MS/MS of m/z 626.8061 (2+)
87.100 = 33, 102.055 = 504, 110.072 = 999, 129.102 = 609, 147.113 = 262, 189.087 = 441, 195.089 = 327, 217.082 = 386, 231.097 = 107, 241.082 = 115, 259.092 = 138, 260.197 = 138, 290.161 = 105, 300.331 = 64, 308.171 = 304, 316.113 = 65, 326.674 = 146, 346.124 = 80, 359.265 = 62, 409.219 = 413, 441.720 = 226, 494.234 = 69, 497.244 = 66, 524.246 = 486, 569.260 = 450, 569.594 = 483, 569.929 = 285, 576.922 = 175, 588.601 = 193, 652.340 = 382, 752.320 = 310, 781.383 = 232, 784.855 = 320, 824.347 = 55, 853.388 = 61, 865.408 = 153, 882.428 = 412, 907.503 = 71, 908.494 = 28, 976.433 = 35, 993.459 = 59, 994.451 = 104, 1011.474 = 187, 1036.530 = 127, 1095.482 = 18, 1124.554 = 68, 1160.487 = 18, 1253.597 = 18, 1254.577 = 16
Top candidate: SEEEQQYVIK (prob. 0.99)
PTMs: none
Mass error: -0.5 ppm
Cleavages seen: 5 of 9
Interpreted peaks:
immonium E 102.06
y1-H2O 129.10
y1 147.11
a2 189.09
b2 217.08
y2 260.20
b3 346.12
y3 359.27
y8 1036.53
Likely interfering peptide: LGHGEEELETEKDFSR (3+), giving b3 308.17, y3 409.22, b5 494.23, y4 524.25, y5 652.34, b7 752.32, y6 781.38, b8 865.41, y7 882.43, b9 994.45, y8 1011.47, y9 1124.55, y10 1253.60

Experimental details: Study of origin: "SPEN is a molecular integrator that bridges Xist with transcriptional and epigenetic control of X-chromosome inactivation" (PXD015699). Organism: Mus musculus. Conditions of this sample: material: nuclear extract; extract: GFP-trap immunoprecipitate. Peptides were produced with trypsin as the protease. Instrument used: Q Exactive HF-X. Fragmentation used: HCD.